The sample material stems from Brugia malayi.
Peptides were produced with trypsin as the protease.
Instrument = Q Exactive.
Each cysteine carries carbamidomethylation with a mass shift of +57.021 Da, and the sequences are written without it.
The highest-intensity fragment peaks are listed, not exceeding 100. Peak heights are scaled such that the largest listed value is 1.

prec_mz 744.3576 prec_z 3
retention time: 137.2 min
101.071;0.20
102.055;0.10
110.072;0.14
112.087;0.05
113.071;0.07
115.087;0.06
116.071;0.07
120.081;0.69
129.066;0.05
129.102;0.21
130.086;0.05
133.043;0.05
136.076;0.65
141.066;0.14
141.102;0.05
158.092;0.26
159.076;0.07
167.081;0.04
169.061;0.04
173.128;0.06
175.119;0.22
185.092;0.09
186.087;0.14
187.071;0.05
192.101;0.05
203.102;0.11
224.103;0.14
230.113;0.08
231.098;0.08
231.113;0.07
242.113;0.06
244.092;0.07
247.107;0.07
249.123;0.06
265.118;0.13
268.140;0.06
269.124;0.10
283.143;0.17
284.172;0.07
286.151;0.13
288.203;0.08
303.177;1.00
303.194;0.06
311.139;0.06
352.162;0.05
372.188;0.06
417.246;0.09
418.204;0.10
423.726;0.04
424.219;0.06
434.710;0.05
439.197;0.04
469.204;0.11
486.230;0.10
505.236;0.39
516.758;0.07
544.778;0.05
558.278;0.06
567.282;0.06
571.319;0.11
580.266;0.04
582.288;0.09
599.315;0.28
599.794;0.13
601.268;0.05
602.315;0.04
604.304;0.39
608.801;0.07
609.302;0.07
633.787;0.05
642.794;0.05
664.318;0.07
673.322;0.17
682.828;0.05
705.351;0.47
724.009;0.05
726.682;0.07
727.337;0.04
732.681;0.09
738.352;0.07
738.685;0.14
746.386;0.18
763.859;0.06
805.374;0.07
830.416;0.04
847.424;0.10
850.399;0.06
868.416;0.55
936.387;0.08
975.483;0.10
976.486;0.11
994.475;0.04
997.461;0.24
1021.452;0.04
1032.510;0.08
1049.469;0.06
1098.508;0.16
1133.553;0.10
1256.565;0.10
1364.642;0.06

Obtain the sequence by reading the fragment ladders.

Precursor (3+) at m/z 744.3576: neutral mass 2230.051 Da.

Beginning at water plus a proton (19.018), read the y ions from the C-terminus:
y1 175.119: +156.101 = R
y2 303.177: +128.058 = Q
y3 418.204: +115.027 = D
y4 505.236: +87.032 = S
y5 604.304: +99.068 = V
y6 705.351: +101.047 = T
y7 868.416: +163.065 = Y
y8 997.461: +129.045 = E
y9 1098.508: +101.047 = T
y11 1256.565: +158.057 = possibly A + S, or G + T
From the last y ion up to MH+: 974.49 = a gap, not read here

From a start of one proton (1.007), the b ions read from the N-terminal end:
b 372.188: +371.181 = a gap, not read here
b 486.230: +114.042 = N
b 599.315: +113.085 = L/I
b 746.386: +147.071 = F
b 847.424: +101.038 = T
b 975.483: +128.059 = Q
b 1032.510: +57.027 = G
b 1133.553: +101.043 = T

Putting the steps together: (371.181 Da)NLFTQGTTEYTVSDQR. This is not a full sequence. Any L could be I.

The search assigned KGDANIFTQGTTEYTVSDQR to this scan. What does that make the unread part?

371.181 Da is KGDA, whose residues add up to 371.180.
The peptide's calculated mass is 2230.050 Da.

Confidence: 99%
Annotated peaks: 101.07 imm Q, 102.06 imm E, 112.09 imm R-NH3, 120.08 imm F, 136.08 imm Y, 141.07 internal GT-H2O, 158.09 y1-NH3, 159.08 internal GT, 175.12 y1, 185.09 internal TT-H2O, 186.09 internal AN, 187.07 internal DA, 203.10 internal TT, 230.11 internal TQ, 231.10 internal TE, 231.11 internal FT-H2O, 244.09 internal DQ, 247.11 internal YT-H2O, 249.12 internal FT, 265.12 internal YT, 283.14 b3-H2O, 286.15 y2-NH3, 303.18 y2, 372.19 b4, 418.20 y3, 424.22 b8^2+, 434.71 y7^2+, 469.20 b5-NH3, 486.23 b5, 505.24 y4, 516.76 b10^2+, 558.28 b11-H2O^2+, 567.28 b11^2+, 571.32 a6, 582.29 b6-NH3, 599.32 b6, 604.30 y5, 608.80 b12-H2O^2+, 609.30 b12-H2O^2+ iso1, 673.32 b13-H2O^2+, 705.35 y6, 738.35 parent-H2O^3+, 738.69 parent-NH3^3+, 746.39 b7, 763.86 b14^2+, 805.37 b15-H2O^2+, 847.42 b8, 850.40 y7-H2O, 868.42 y7, 975.48 b9, 976.49 b9 iso1, 997.46 y8, 1032.51 b10, 1098.51 y9, 1133.55 b11, 1256.57 y11